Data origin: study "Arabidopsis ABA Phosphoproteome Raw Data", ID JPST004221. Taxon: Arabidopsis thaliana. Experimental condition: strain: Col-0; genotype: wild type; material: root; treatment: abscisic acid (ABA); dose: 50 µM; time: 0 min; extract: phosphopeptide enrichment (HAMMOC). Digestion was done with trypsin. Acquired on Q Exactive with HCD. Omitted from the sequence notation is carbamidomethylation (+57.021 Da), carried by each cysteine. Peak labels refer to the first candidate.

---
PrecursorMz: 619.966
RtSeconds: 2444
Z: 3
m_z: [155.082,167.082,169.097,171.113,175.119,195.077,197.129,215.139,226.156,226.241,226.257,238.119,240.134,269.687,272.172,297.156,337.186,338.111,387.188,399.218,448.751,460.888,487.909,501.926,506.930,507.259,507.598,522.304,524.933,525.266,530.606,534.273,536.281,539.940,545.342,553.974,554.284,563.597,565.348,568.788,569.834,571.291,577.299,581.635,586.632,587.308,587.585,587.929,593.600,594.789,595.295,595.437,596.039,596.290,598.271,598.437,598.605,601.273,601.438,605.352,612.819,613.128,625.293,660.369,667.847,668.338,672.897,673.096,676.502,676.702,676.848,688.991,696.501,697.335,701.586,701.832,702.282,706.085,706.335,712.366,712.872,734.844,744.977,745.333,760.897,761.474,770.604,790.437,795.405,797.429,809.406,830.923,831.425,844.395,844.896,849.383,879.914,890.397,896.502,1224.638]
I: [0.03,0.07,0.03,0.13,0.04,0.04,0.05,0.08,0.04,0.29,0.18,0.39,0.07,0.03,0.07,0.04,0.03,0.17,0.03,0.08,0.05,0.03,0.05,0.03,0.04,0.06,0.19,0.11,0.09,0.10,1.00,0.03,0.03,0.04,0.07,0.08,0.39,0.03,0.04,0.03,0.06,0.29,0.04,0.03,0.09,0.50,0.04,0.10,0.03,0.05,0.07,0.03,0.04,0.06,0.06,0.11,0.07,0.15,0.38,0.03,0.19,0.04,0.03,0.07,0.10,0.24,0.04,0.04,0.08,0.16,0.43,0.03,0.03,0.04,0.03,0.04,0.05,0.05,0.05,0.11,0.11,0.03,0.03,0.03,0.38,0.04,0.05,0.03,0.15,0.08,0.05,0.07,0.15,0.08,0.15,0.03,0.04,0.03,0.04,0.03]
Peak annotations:
- 545.342: y4
- 660.369: y5
- 797.429: y6
- 399.218: y6²⁺
- 896.502: y7
- 448.751: y7²⁺
- 577.299: y9²⁺
- 1224.638: y10
- 612.819: y10²⁺
- 676.848: y11²⁺
- 712.366: y12²⁺
- 760.897: y13²⁺
- 507.598: y13³⁺
- 844.395: y14²⁺
- 879.914: y15²⁺
- 171.113: b2
- 338.111: b3
- 568.788: y9-NH3²⁺
- 667.847: y11-H2O²⁺
- 668.338: y11-NH3²⁺
- 795.405: y14-H3PO4²⁺
- 830.923: y15-H3PO4²⁺
- 240.134: b3-H3PO4
- 337.186: b4-H3PO4
- 536.281: b6-H3PO4
- 587.308: prec-H3PO4³⁺
- 297.156: internal PAQ
- 625.293: internal PAQAQE
- 712.872: y12²⁺ isotope
- 831.425: y15-H3PO4²⁺ isotope
- 844.896: y14²⁺ isotope
Shortlist:
1) VAS(ph)PAQAQEVHDELRK	0.99
PTMs: phosphorylation on S3
Chemical formula: C75H125N24O29P
Calculated mass: 1856.8782 Da
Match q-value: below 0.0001
Source protein: Triosephosphate isomerase, cytosolic (CTIMC, P48491)
Species: Arabidopsis thaliana